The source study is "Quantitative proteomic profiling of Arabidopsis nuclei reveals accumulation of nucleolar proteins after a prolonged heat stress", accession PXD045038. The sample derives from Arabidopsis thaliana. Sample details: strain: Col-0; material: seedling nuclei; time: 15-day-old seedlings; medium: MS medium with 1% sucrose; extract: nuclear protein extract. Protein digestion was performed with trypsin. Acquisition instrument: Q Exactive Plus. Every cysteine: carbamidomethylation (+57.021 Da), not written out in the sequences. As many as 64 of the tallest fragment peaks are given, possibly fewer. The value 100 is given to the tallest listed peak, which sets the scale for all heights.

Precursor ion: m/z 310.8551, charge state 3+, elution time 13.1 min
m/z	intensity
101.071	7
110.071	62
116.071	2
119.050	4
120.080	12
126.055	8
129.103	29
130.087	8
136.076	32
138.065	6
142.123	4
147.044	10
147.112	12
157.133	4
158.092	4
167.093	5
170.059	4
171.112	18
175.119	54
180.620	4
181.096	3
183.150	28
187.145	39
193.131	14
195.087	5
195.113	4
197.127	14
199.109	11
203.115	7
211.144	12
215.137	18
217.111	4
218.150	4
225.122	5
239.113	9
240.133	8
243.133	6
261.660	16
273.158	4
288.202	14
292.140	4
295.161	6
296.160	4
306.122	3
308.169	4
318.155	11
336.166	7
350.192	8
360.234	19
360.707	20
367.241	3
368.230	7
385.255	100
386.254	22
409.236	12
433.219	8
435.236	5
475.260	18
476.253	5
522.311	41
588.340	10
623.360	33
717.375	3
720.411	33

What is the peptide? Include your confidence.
{"LPPTHPIR": "firm"}

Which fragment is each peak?
110.071 = immonium H, 158.092 = y1-NH3, 171.112 = internal PT-CO, 175.119 = y1, 181.096 = internal PT-H2O, 183.150 = a2, 193.131 = y3 2+, 195.113 = internal PP, 199.109 = internal PT, 211.144 = b2, 239.113 = internal TH, 261.660 = y4 2+, 273.158 = y7 3+, 288.202 = y2, 296.160 = internal PPT, 318.155 = internal PTH-H2O, 336.166 = internal PTH, 360.707 = y6 2+, 367.241 = y3-H2O, 368.230 = y3-NH3, 385.255 = y3, 433.219 = internal PPTH, 522.311 = y4, 623.360 = y5, 720.411 = y6